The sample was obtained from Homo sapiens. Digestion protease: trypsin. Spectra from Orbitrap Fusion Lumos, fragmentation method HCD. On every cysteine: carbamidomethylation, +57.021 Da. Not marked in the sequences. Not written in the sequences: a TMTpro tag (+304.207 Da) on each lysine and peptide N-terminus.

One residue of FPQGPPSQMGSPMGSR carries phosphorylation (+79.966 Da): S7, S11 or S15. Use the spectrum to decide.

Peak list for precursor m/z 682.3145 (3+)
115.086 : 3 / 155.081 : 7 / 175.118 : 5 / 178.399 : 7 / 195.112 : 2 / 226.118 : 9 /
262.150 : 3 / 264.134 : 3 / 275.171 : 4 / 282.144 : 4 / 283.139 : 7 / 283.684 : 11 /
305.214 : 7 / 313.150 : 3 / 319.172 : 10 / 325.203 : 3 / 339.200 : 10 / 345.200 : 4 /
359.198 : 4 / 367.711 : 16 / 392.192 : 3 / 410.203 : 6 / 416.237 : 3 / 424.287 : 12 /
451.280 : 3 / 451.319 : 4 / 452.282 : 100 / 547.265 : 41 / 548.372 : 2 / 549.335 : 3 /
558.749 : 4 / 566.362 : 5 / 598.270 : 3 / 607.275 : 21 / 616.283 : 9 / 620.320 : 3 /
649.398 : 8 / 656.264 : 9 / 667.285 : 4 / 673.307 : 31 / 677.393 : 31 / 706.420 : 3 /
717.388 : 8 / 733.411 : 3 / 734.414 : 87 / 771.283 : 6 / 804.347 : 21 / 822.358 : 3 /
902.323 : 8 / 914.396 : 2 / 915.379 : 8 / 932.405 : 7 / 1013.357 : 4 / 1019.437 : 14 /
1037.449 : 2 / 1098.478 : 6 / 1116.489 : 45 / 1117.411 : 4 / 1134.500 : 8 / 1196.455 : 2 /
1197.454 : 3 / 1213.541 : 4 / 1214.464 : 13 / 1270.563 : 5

S11 accounts for y_7 at 771.283 and y_8 at 902.323, which S7 cannot do. Checked against y_2 at 262.150, y_3 at 319.172 and y_5 at 547.265: S11 fits, no fit for S15. Localized to S11: FPQGPPSQMGS[Phospho]PMGSR.

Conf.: 0.99
Peak assignments: 452.282 (b_1) | 734.414 (b_4) | 1116.489 (y_11-H3PO4) | 547.265 (y_5) | 677.393 (b_3) | 673.307 (y_7-H3PO4) | 804.347 (y_8-H3PO4) | 607.275 (y_12-H3PO4++) | 1019.437 (y_10-H3PO4) | 1214.464 (y_11) | 424.287 (a_1) | 319.172 (y_3) | 226.118 (internal PQ) | 616.283 (y_6-H3PO4) | 656.264 (y_12++) | 717.388 (b_4-NH3) | 649.398 (a_3) | 902.323 (y_8) | 155.081 (internal GP) | 932.405 (y_9-H3PO4) | 305.214 (whole tag) | 283.139 (internal PQG) | 771.283 (y_7) | 410.203 (internal PPSQ) | 175.118 (y_1) | 1270.563 (y_13-H3PO4) | 1013.357 (y_9-NH3) | 558.749 (y_11-H3PO4++) | 1213.541 (y_12-H3PO4) | 1117.411 (y_10) | 282.144 (internal PPS) | 706.420 (a_4) | 262.150 (y_2) | 264.134 (internal PPS-H2O) | 549.335 (b_2) | 1197.454 (y_11-H2O isotope) | 313.150 (internal PSQ) | 1196.455 (y_11-H2O) | 195.112 (internal PP)